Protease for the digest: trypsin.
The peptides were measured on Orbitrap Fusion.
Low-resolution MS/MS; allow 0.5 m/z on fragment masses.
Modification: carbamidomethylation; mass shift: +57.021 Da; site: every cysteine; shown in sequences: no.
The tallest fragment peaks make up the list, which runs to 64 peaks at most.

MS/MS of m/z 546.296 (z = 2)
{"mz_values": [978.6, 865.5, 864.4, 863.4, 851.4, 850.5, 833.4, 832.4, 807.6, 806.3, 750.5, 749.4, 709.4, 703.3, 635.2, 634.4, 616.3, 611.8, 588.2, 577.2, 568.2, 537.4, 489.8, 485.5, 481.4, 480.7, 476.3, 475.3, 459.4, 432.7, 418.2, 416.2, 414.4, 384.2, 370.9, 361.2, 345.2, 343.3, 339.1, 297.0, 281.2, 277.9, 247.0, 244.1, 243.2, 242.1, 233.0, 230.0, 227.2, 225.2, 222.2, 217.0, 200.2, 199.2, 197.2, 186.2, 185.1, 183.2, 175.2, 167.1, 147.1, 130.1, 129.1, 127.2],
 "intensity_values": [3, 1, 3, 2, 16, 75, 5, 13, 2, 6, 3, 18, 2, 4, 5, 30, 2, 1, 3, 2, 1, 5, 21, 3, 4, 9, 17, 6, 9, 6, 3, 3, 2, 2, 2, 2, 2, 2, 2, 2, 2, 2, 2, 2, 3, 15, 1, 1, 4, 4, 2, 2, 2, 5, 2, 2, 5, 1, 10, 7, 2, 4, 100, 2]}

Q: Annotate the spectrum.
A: y(8) at 850.5, y(6) at 634.4, y(9) 2+ at 489.8, y(7) at 749.4, y(4) at 476.3, y(8) iso1 at 851.4, b(2) at 242.1, y(8)-H2O at 832.4, y(1) at 175.2, b(9) 2+ or y(4)-NH3 at 459.4, y(9)-H2O 2+ at 480.7, y(6) iso1 at 635.2, parent-H2O 2+ at 537.4, b(2)-NH3 at 225.2, y(9) at 978.6, y(7) iso1 at 750.5, b(3) at 343.3

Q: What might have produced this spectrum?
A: IKTDGTPGFR 99%

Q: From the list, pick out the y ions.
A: y1, y4, y6, y7, y8 and y9.

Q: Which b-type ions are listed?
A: b2 and b3.

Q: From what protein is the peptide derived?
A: Polyphosphate kinase-2-related domain-containing protein (MSMEI_0893, I7FEU6), residues 40 to 49 (other genes whose proteins hold it: 1).